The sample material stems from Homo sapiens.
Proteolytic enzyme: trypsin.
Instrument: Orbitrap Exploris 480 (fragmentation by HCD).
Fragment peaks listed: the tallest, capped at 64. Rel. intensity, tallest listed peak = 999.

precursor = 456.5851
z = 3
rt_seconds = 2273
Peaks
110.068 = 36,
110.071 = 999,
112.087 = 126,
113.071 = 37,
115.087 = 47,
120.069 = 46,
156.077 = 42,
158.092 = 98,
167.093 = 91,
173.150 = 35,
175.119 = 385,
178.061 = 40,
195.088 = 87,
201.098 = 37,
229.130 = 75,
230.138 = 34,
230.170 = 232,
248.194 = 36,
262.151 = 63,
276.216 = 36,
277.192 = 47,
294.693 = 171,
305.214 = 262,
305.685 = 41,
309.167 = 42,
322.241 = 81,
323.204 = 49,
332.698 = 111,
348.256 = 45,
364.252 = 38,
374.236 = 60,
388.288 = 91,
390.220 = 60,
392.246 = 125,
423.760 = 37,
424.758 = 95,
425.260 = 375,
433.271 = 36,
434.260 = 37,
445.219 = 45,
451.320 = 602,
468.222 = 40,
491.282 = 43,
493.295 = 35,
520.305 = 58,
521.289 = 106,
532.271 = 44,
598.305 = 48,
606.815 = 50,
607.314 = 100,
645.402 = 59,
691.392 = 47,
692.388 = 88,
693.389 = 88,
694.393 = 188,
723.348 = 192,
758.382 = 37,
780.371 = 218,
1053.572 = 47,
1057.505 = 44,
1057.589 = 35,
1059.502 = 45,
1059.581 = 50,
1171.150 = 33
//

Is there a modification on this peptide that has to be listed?
Yes. What should be reported: a TMTpro tag on the N-terminus and a TMTpro tag on K7.

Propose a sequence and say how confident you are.
  (+304.21)-SESDGHK(+304.21): 0.99

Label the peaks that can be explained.
m/z 110.071: H immonium
m/z 451.320: y1
m/z 305.214: tag ion
m/z 780.371: b5
m/z 723.348: b4
m/z 294.693: y2²⁺
m/z 392.246: b1
m/z 521.289: b2
m/z 645.402: y3
m/z 323.204: y3²⁺
m/z 364.252: a1
m/z 493.295: a2